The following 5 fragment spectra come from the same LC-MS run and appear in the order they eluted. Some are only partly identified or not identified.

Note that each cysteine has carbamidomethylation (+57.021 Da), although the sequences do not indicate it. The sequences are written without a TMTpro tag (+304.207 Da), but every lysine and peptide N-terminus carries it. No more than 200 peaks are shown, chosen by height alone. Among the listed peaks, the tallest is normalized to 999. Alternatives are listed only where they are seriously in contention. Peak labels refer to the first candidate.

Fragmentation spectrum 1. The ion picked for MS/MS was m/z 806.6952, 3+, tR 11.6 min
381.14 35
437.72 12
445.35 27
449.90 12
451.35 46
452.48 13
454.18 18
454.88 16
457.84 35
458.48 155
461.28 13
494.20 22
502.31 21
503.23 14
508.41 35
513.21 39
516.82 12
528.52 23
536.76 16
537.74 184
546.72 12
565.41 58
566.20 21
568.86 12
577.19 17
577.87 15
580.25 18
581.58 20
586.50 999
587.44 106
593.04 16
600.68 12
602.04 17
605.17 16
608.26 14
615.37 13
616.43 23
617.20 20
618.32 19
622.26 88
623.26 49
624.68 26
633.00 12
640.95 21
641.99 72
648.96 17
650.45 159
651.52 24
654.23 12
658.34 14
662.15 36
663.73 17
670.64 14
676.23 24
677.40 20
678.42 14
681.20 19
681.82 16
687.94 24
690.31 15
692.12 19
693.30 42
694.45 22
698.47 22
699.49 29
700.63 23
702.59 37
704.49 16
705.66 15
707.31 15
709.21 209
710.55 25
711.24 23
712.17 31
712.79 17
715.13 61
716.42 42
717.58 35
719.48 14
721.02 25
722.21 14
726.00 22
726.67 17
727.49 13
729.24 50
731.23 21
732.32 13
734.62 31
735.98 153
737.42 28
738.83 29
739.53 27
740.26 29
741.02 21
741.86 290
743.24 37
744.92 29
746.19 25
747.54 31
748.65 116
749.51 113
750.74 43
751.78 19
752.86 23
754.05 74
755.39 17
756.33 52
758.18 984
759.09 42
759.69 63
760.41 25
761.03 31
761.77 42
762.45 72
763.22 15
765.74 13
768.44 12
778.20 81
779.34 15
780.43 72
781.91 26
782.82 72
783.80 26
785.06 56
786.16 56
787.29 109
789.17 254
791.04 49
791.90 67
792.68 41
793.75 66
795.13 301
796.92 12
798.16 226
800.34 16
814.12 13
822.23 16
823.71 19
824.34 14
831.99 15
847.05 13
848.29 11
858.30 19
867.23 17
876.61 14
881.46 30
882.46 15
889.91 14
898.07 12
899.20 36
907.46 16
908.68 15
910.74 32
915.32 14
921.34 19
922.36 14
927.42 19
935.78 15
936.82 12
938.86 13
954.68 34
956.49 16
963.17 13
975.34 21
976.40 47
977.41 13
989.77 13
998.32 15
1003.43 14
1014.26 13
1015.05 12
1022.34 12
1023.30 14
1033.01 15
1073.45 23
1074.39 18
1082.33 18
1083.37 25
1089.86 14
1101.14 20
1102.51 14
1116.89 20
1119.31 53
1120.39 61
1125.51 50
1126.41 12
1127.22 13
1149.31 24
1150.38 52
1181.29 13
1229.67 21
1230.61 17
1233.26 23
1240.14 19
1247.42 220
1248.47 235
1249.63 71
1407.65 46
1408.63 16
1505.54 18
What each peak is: 586.50 y9²⁺, 1247.42 b8, 709.21 y5, 537.74 y8²⁺, 650.45 y10²⁺, 622.26 y4, 565.41 y3, 1119.31 b7, 976.40 y8-H3PO4, 451.35 y1, 676.23 b4-H3PO4, 1073.45 y9-H3PO4, 977.41 y8-H3PO4 13C, 452.48 y1 13C
Suggested sequence: SQS(+79.97)SDTEQPS(+79.97)PTSGGGK
Certainty: 0.10
Alternative assignments: SQSS(+79.97)DTEQPS(+79.97)PTSGGGK (0.10); SQSSDT(+79.97)EQPSPT(+79.97)SGGGK (0.10); S(+79.97)QSSDTEQPS(+79.97)PTSGGGK (0.10)

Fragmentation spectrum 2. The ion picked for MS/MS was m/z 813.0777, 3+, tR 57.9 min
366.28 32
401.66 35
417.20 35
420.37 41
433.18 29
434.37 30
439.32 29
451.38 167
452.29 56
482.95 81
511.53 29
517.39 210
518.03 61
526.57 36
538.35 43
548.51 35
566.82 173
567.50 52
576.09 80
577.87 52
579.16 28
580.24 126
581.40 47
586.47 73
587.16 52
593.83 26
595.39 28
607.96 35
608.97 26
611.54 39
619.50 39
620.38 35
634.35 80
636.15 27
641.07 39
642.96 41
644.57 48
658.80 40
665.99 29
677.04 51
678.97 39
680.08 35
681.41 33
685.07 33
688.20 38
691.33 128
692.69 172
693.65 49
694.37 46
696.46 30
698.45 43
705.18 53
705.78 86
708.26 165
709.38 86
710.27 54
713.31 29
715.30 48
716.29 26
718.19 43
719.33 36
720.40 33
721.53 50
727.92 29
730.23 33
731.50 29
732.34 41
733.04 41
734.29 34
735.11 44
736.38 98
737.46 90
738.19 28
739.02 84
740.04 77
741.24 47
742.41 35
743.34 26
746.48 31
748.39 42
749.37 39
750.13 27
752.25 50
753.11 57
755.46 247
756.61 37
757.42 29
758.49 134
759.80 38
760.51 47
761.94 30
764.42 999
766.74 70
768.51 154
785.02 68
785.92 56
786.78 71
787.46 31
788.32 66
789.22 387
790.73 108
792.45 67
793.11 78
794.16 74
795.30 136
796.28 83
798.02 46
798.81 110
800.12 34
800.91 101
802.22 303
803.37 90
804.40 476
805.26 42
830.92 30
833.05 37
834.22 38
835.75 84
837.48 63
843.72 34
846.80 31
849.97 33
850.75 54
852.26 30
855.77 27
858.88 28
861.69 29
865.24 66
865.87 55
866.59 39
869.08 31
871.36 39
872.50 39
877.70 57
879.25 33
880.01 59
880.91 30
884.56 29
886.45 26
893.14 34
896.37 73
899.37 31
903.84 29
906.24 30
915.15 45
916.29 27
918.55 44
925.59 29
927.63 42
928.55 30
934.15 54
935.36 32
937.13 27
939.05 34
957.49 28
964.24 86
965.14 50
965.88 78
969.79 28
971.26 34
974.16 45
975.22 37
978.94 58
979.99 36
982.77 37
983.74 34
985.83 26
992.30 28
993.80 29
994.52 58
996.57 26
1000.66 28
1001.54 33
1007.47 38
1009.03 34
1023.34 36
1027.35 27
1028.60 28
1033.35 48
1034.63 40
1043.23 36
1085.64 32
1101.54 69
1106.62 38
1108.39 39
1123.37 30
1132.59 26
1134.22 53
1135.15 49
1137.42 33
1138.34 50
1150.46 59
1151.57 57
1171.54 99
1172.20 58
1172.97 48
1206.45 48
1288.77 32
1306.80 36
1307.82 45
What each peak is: 802.22 y12-H3PO4²⁺, 517.39 y6²⁺, 566.82 b8-H2O²⁺, 451.38 y1, 708.26 y3, 691.33 y3-NH3, 580.24 y2, 736.38 b4, 709.38 y3 13C, 964.24 b6, 482.95 b6²⁺, 1150.46 b8, 452.29 y1 13C, 965.14 b6 13C, 581.40 y2 13C
Suggested sequence: SCLAEVSVSS(+79.97)PEVQEK
Certainty: 0.70
Alternative assignments: SCLAEVS(+79.97)VSSPEVQEK (0.15); SCLAEVSVS(+79.97)SPEVQEK (0.15)

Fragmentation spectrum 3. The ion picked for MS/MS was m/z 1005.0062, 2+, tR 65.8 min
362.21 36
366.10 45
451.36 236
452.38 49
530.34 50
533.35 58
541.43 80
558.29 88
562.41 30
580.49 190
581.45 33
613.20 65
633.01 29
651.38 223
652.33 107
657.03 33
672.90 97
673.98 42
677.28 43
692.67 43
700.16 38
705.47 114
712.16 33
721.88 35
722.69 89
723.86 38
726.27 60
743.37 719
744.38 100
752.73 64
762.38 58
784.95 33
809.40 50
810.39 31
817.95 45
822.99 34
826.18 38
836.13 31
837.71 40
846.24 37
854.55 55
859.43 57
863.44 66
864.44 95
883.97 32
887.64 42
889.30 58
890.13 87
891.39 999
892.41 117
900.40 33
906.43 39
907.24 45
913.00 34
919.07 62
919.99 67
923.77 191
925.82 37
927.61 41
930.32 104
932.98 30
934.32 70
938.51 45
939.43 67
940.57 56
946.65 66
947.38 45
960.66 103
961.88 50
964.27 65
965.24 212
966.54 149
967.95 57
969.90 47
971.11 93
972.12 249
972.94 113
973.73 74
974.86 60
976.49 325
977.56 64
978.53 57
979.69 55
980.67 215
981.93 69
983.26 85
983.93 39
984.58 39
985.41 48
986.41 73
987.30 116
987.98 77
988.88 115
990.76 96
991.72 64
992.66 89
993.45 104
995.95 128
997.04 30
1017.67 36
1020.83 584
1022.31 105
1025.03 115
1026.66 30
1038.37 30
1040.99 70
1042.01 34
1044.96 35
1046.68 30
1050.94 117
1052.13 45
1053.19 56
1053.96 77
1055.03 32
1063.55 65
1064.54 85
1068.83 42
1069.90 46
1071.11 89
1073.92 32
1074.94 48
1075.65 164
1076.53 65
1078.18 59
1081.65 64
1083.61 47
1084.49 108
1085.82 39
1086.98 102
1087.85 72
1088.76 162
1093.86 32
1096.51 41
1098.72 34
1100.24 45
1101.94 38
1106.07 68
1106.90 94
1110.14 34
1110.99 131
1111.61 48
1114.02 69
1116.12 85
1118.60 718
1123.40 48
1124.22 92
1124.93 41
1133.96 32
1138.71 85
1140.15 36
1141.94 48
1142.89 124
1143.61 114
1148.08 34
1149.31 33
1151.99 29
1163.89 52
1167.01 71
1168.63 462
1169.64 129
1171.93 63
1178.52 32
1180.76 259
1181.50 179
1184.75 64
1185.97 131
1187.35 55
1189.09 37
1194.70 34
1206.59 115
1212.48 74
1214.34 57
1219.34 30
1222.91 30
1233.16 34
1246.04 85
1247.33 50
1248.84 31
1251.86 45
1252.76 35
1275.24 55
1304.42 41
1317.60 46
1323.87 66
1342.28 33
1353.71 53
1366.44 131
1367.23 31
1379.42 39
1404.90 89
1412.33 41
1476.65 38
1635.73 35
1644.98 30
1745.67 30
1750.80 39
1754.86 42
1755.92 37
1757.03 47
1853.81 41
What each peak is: 891.39 b6, 743.37 y6, 1118.60 y9, 1168.63 b9-H3PO4, 1169.64 b9-H3PO4 13C, 995.95 precursor-H2O²⁺, 892.41 b6 13C, 1206.59 y11-H3PO4, 705.47 b4, 558.29 b3, 863.44 a6, 533.35 y4, 762.38 b5, 1353.71 y12-H3PO4, 530.34 a3, 906.43 y7-H2O, 1476.65 b11, 362.21 b1, 1635.73 b13-H3PO4
Suggested sequence: GPVFGEPPT(+79.97)PLQETR
Certainty: 0.98
Alternative assignments: none
Modified residues: phosphorylation on T9
Matched intensity: 24%

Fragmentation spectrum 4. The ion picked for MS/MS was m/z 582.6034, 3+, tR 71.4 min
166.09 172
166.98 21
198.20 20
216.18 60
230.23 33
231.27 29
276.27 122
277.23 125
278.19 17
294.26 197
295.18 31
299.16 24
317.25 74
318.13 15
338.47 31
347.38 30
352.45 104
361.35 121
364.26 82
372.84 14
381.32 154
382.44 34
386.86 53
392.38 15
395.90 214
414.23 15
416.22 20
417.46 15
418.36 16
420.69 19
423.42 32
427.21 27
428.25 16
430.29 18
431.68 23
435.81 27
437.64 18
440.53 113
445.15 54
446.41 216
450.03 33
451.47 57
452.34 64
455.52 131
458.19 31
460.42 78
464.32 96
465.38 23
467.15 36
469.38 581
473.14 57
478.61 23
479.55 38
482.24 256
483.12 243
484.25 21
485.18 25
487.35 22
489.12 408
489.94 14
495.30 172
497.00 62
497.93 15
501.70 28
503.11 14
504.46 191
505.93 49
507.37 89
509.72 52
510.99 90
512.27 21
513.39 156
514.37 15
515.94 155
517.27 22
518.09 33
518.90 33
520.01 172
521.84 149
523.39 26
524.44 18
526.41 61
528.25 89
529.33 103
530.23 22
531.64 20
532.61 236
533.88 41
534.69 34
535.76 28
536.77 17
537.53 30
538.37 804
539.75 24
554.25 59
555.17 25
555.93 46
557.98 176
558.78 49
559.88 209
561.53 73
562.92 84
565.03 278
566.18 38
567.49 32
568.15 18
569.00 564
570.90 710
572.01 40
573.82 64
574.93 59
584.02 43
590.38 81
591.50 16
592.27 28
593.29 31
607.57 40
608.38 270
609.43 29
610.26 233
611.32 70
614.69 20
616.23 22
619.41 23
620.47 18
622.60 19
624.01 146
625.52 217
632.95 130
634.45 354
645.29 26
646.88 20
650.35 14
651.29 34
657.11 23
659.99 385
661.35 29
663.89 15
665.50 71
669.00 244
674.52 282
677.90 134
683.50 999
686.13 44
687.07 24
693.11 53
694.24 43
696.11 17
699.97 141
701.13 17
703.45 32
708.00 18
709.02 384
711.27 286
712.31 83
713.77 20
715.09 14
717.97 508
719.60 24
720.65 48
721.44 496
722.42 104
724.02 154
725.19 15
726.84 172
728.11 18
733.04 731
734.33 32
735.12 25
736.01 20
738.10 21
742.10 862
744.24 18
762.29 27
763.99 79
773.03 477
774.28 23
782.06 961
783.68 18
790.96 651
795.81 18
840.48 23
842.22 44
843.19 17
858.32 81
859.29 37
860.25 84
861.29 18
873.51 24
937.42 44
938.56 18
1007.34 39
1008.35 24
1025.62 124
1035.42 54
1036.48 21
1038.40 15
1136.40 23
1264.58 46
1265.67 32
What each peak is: 683.50 b9²⁺, 782.06 b11-H2O²⁺, 742.10 b11-H3PO4²⁺, 790.96 b11²⁺, 469.38 b6-H3PO4²⁺, 569.00 b7²⁺, 717.97 b10-H2O²⁺, 721.44 b4, 634.45 b9-H3PO4²⁺, 711.27 y6, 674.52 b9-H2O²⁺, 608.38 b3, 482.24 y4, 610.26 y5, 559.88 b7-H2O²⁺, 294.26 y2, 726.84 b10²⁺, 520.01 b7-H3PO4²⁺, 166.09 y1, 381.32 y3, 624.01 b8-H2O²⁺, 677.90 b10-H3PO4²⁺, 632.95 b8²⁺, 722.42 b4 13C, 507.37 b2, 712.31 y6 13C, 364.26 a1, 590.38 b3-H2O, 858.32 y7, 611.32 y5 13C, 1035.42 b6, 1264.58 b8, 859.29 y7 13C, 382.44 y3 13C, 1265.67 b8 13C, 703.45 b4-H2O, 609.43 b3 13C, 592.27 y5-H2O, 1036.48 b6 13C, 591.50 b3-H2O 13C
Suggested sequence: SDTIS(+79.97)FTQTSQF
Certainty: 0.85
Alternative assignments: none
Modified residues: phosphorylation on S5
Matched intensity: 45%

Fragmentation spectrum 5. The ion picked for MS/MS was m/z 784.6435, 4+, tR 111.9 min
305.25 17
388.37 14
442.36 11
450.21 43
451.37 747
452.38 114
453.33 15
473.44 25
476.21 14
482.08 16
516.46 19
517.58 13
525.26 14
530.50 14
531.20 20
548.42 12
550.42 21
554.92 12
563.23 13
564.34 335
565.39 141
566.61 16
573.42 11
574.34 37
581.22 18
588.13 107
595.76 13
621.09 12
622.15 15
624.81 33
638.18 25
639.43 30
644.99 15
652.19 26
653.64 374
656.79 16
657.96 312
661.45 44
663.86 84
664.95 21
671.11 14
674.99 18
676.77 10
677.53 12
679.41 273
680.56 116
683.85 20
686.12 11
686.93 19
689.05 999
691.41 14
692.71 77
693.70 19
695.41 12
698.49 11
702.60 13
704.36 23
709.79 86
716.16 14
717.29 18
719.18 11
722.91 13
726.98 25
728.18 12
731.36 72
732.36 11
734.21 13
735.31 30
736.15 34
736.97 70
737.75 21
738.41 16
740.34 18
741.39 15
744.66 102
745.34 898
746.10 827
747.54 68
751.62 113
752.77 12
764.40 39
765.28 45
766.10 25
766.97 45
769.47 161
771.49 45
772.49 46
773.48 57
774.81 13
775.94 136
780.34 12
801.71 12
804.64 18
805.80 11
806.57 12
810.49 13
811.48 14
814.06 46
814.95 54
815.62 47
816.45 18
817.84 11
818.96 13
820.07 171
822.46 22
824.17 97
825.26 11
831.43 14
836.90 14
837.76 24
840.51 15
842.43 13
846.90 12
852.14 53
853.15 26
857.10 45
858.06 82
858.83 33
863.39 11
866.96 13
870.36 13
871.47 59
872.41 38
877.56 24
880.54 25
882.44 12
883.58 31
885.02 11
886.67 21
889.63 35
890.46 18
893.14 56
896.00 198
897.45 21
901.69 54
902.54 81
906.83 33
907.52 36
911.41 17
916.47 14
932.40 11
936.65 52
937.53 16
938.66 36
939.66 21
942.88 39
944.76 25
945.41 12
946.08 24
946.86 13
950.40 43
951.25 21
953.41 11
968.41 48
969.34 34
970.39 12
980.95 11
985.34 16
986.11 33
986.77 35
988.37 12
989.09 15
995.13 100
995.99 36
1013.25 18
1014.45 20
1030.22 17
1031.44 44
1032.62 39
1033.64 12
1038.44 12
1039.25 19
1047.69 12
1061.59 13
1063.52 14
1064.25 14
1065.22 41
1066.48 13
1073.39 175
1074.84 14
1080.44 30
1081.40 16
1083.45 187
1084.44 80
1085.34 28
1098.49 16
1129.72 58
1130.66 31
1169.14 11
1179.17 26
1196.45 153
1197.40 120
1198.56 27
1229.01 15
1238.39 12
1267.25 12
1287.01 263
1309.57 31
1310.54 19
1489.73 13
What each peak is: 689.05 b9²⁺, 745.34 b10²⁺, 451.37 y1, 653.64 b8²⁺, 564.34 y2, 679.41 y3, 1287.01 b20²⁺, 1073.39 b17-H3PO4²⁺, 565.39 y2 13C, 680.56 y3 13C, 452.38 y1 13C, 588.13 b7²⁺, 995.13 b15²⁺, 824.17 y12²⁺, 661.45 y3-H2O, 880.54 y13²⁺
Suggested sequence: HNLFEDNMALPSESVSS(+79.97)LTDLK
Certainty: 0.40
Alternative assignments: HNLFEDNMALPSESVS(+79.97)SLTDLK (0.35); HNLFEDNMALPSES(+79.97)VSSLTDLK (0.10); HNLFEDNMALPSESVSSLT(+79.97)DLK (0.10)

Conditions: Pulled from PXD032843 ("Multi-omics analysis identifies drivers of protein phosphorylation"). Sample origin: Mus musculus. Urea lysis, reduction/alkylation, Lys-C/trypsin digestion, TMT16plex (heart, kidney) or TMT11plex (liver) labelling with pooled reference channel, Fe-NTA phosphopeptide enrichment; nanoLC on Orbitrap Eclipse/Lumos, SPS-MS3, FAIMS. Sample details: strain: Collaborative Cross strains (mixed in multiplex); material: kidney; treatment: fasted 6 hours; extract: Fe-NTA phosphopeptide enrichment; multiplexed samples: male and female mice of 58 Collaborative Cross strains plus pooled reference. Proteins were digested with trypsin. Spectra were acquired by CID fragmentation. The fragment scans are low resolution (about ±0.5 m/z).